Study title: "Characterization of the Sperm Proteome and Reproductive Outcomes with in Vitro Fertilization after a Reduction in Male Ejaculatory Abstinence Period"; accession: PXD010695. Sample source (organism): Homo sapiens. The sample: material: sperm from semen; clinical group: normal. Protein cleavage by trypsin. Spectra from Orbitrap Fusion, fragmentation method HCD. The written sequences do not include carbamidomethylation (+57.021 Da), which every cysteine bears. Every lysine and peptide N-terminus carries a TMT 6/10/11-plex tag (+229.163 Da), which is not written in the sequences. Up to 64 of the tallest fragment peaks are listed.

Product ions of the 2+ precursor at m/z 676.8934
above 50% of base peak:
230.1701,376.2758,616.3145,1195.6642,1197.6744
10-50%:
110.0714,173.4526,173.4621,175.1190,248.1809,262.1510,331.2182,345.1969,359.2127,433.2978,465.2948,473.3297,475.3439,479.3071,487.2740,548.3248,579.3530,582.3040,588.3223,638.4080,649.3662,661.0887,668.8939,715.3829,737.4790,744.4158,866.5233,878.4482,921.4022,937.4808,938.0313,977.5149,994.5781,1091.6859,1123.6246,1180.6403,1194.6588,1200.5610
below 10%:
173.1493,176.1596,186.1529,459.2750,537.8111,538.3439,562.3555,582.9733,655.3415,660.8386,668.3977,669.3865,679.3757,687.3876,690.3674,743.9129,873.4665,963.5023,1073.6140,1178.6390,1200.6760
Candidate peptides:
* EQEVYVK [99%]
Modifications: only the fixed ones
Explained intensity: 42%
Cleavages seen: 6 of 6
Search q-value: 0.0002
Organism: Homo sapiens
Precursor neutral mass: 1351.772 Da
Order not shown by the fragments: none
Ion assignments: {"230.1701": "tag ion", "331.2182": "a1", "359.2127": "b1", "376.2758": "y1", "459.2750": "a2", "475.3439": "y2", "487.2740": "b2", "588.3223": "a3", "616.3145": "b3", "638.4080": "y3", "687.3876": "a4", "715.3829": "b4", "737.4790": "y4", "866.5233": "y5", "878.4482": "b5", "977.5149": "b6", "994.5781": "y6"}